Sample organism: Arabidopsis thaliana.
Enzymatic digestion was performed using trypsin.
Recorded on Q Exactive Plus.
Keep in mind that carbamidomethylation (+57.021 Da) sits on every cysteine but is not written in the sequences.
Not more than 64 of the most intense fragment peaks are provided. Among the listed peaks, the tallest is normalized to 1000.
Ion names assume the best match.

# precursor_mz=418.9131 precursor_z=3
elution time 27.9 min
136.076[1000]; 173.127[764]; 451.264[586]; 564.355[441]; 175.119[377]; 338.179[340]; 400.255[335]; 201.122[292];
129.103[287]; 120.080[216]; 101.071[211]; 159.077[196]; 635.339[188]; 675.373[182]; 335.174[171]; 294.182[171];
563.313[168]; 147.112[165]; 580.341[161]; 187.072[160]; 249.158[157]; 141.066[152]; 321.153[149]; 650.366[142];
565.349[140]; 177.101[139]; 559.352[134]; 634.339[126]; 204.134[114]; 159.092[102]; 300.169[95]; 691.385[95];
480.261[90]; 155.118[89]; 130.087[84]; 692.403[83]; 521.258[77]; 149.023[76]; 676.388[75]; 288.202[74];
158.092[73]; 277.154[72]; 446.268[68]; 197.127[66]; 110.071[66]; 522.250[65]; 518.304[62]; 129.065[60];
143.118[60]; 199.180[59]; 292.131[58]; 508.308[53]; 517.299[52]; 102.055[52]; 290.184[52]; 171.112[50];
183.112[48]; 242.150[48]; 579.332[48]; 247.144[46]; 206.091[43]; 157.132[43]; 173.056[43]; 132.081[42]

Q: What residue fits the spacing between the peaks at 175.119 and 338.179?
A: The separation is 163.060, consistent with tyrosine (Y) at residue mass 163.063.

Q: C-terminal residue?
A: The residue is arginine (R).

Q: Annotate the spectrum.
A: 175.119 (y1 +R) | 338.179 (y2 +Y) | 451.264 (y3 +I) | 564.355 (y4 +I) | 692.403 (y5 +Q) | 400.255 (b4) | 563.313 (b5 +Y) | 691.385 (b6 +Q) | 158.092 (y1-NH3) | 321.153 (y2-NH3) | 675.373 (y5-NH3) | 101.071 (imm. Q) | 136.076 (imm. Y)

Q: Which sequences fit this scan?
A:
1. KSLAYQIIYR [99%]

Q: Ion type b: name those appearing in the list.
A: b4, b5 and b6.

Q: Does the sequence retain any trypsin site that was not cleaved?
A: Yes, 1; the enzyme did not cut after K1.